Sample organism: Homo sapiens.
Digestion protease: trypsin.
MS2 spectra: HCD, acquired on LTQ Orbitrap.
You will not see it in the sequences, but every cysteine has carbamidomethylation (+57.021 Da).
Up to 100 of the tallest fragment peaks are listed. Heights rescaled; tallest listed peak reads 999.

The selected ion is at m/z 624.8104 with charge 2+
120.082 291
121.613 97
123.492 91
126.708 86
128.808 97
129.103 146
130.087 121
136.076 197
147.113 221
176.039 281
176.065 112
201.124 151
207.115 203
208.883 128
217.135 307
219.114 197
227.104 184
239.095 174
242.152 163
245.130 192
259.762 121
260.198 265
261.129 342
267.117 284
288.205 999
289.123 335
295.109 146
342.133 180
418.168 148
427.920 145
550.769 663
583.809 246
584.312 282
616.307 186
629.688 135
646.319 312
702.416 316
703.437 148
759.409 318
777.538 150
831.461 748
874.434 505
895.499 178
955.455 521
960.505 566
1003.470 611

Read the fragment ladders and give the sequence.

The precursor at m/z 624.8104 with charge 2+ has a neutral mass of 1247.606 Da.

Series: y; read from: C-terminus; start: water plus a proton (19.018):
y1 147.113: +128.095 = K
y2 260.198: +113.085 = L/I
y? 702.416: +442.218 = a gap of unknown composition
y? 831.461: +129.045 = E
y? 960.505: +129.044 = E
Step from the last y ion to MH+: 288.11 = a mass that would fit C(+57.02) + K, or C(+57.02) + Q

b ladder, read from the N-terminal end, beginning with a proton (1.007):
b1 176.039: +175.032 = M(+15.99) with the terminal +27.99
b2 289.123: +113.084 = L/I
b3 418.168: +129.045 = E

Reading, N- to C-terminus: [Formyl]-M[Oxidation]LEE[gap 442.218]LK (unresolved stretches are given as masses). I and L are not distinguished.

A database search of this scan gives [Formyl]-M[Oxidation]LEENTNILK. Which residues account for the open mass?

Gap 442.218 -> NTNI (442.218)
Total: 1247.607 Da calculated, 1247.606 Da from the precursor.

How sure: 90%
Fragment assignments:
| m/z | ion |
|---|---|
| 129.103 | y1-18 |
| 130.087 | y1-17 |
| 147.113 | y1 |
| 176.039 | b1 |
| 260.198 | y2 |
| 261.129 | a2 |
| 289.123 | b2 |
| 418.168 | b3 |
| 616.307 | prec-17^2 |
| 702.416 | y6 |
| 831.461 | y7 |
| 960.505 | y8 |